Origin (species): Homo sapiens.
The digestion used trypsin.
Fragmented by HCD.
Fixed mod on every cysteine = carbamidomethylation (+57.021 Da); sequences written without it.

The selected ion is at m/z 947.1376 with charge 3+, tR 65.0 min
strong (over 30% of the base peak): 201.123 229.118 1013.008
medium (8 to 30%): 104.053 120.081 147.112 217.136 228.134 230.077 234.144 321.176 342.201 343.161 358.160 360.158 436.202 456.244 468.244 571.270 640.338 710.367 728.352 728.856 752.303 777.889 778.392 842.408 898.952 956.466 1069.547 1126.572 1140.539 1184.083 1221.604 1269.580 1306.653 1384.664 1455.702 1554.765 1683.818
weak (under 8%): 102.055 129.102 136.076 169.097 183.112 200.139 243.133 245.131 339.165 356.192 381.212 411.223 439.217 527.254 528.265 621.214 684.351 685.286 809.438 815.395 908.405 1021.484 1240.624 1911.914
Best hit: VEMLDNLLDIEVAYSLLRGGSDDSSK
Reliability: 99%
Alternatives: nothing close
Mods: none
Molecular formula: C121H199N31O45S
Theoretical neutral mass: 2838.3957 Da
Cleavages seen: 20 of 25
Protein: Poly [ADP-ribose] polymerase 1 (PARP1, P09874)
Protein's organism: Homo sapiens
Measured neutral mass: 2838.391 Da
Stretches of unproven order: V1-E2, S15-L16, G19-D22
Marked peaks:
147.112 → y1
234.144 → y2
321.176 → y3
436.202 → y4
752.303 → y8
908.405 → y9
1021.484 → y10
1221.604 → y12
1384.664 → y13
1455.702 → y14
728.352 → y14^2+
1554.765 → y15
777.889 → y15^2+
1683.818 → y16
842.408 → y16^2+
898.952 → y17^2+
1911.914 → y18
956.466 → y18^2+
1013.008 → y19^2+
1069.547 → y20^2+
1126.572 → y21^2+
1184.083 → y22^2+
1240.624 → y23^2+
229.118 → b2
360.158 → b3
815.395 → b7
129.102 → y1-H2O
685.286 → b6-NH3
201.123 → a2
200.139 → int NL-CO
217.136 → int ML-CO
228.134 → int NL
230.077 → int DN
243.133 → int IE
245.131 → int ML
342.201 → int LLD
343.161 → int LDN
358.160 → int DIE
456.244 → int LDNL
102.055 → imm. E
104.053 → imm. M
136.076 → imm. Y
728.856 → y14^2+ isotope
778.392 → y15^2+ isotope
Looks chimeric with: FDENDVITCFANFESDEVELSYAK, 3+, precursor 948.09. Ions: y3 381.212, y4 468.244, b5 621.214, y6 710.367, y7 809.438, y10 1140.539, y11 1269.580